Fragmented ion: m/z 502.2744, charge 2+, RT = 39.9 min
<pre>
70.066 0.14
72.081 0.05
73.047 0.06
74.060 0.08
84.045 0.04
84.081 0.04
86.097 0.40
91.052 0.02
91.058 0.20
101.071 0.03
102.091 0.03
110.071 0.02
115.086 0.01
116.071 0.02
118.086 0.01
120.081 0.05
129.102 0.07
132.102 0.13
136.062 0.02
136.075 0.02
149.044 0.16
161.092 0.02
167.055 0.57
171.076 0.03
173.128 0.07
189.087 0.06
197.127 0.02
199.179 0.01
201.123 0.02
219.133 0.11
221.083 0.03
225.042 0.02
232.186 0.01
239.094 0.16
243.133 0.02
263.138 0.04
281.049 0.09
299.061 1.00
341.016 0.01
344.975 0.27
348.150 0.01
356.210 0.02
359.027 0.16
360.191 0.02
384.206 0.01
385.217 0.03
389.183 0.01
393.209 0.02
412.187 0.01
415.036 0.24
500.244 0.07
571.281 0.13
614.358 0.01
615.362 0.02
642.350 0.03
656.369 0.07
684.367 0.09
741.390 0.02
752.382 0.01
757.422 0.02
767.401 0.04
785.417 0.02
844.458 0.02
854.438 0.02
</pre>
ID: RLDDALTSI
Confidence in the match: 99%
Calculated mass: 1002.5346 Da
Precursor mass error: -0.3 ppm
Backbone bonds with an ion: 6 of 8
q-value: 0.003
From protein: Alkylglycerol monooxygenase (AGMO, Q6ZNB7)
Organism: Homo sapiens
Order not shown by the fragments: R1-D3
Fragment annotation:
<pre>
70.066 0.14 = none
72.081 0.05 = none
73.047 0.06 = none
74.060 0.08 = imm. T
84.045 0.04 = none
84.081 0.04 = none
86.097 0.40 = imm. L/I
91.052 0.02 = none
91.058 0.20 = none
101.071 0.03 = none
102.091 0.03 = none
110.071 0.02 = none
115.086 0.01 = none
116.071 0.02 = none
118.086 0.01 = none
120.081 0.05 = none
129.102 0.07 = none
132.102 0.13 = y1
136.062 0.02 = none
136.075 0.02 = none
149.044 0.16 = none
161.092 0.02 = none
167.055 0.57 = none
171.076 0.03 = none
173.128 0.07 = none
189.087 0.06 = none
197.127 0.02 = none
199.179 0.01 = none
201.123 0.02 = y2-H2O
219.133 0.11 = y2
221.083 0.03 = none
225.042 0.02 = none
232.186 0.01 = none
239.094 0.16 = none
243.133 0.02 = none
263.138 0.04 = none
281.049 0.09 = none
299.061 1.00 = none
341.016 0.01 = none
344.975 0.27 = none
348.150 0.01 = none
356.210 0.02 = none
359.027 0.16 = none
360.191 0.02 = none
384.206 0.01 = b7-H2O^2+
385.217 0.03 = b3
389.183 0.01 = none
393.209 0.02 = b7^2+
412.187 0.01 = none
415.036 0.24 = none
500.244 0.07 = b4
571.281 0.13 = b5
614.358 0.01 = none
615.362 0.02 = none
642.350 0.03 = none
656.369 0.07 = a6
684.367 0.09 = b6
741.390 0.02 = none
752.382 0.01 = none
757.422 0.02 = a7
767.401 0.04 = b7-H2O
785.417 0.02 = b7
844.458 0.02 = none
854.438 0.02 = b8-H2O
</pre>

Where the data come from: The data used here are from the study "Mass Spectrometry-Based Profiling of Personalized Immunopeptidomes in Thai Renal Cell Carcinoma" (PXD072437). Species of origin: Homo sapiens. The spectra come from peptides that were not subjected to protease digestion. Instrument for these spectra: Q Exactive HF.